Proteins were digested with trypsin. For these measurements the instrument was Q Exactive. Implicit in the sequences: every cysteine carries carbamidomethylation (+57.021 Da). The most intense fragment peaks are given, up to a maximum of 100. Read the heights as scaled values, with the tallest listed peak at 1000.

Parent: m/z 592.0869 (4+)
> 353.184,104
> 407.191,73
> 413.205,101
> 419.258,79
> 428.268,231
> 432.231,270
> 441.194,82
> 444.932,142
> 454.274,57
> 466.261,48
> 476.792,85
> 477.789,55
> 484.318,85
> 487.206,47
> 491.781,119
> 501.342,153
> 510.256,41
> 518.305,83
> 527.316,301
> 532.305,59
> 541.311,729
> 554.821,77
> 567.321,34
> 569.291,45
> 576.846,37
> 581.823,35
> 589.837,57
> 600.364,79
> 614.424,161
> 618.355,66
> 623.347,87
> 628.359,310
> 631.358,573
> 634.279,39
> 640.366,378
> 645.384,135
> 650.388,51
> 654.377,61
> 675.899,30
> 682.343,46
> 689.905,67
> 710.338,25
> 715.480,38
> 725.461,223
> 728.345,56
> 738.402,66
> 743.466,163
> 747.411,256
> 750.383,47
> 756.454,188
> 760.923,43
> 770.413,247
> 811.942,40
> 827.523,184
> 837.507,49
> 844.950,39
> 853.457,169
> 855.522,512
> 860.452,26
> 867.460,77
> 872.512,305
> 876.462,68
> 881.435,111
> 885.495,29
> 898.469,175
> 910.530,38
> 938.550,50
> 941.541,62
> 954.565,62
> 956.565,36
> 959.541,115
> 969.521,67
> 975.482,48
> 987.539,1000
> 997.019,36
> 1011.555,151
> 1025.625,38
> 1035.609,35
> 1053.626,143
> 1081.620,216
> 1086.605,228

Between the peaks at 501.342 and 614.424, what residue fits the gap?
A difference of 113.082 is observed; it matches leucine or isoleucine (L/I), residue mass 113.084.

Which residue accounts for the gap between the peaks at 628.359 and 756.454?
For a gap of 128.095, the match is lysine (K), with residue mass 128.095.

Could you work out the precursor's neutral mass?
Evaluating 4 × (m/z − 1.00728) gives 2364.318 Da.

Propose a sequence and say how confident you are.
RFQPVKVPEPTVDET[+27.9949]IQILK (confidence 90%)

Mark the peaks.
- int(PTVD), 413.205
- b7-H2O++, 419.258
- b7++, 428.268
- b3+, 432.231
- b8++, 476.792
- y4-NH3+, 484.318
- int(DET[+27.9949]I), 487.206
- y4+, 501.342
- b9-H2O++, 532.305
- b9++, 541.311
- b10++, 589.837
- a5+, 600.364
- y5+, 614.424
- b5+, 628.359
- b11-H2O++, 631.358
- b11++, 640.366
- int(PVKVPE), 650.388
- b12++, 689.905
- y6-H2O+, 725.461
- b13-H2O++, 738.402
- y6+, 743.466
- b13++, 747.411
- b6+, 756.454
- b14++, 811.942
- a7+, 827.523
- b7-H2O+, 837.507
- b7+, 855.522
- b15-H2O++, 867.460
- y7+, 872.512
- b15++, 876.462
- y8-H2O+, 969.521
- y8+, 987.539
- b17++, 997.019
- a9+, 1053.626
- b9+, 1081.620
- y9+, 1086.605

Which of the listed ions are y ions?
y4, y5, y6, y7, y8 and y9.

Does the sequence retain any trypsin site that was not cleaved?
2 in total, after R1 and K6.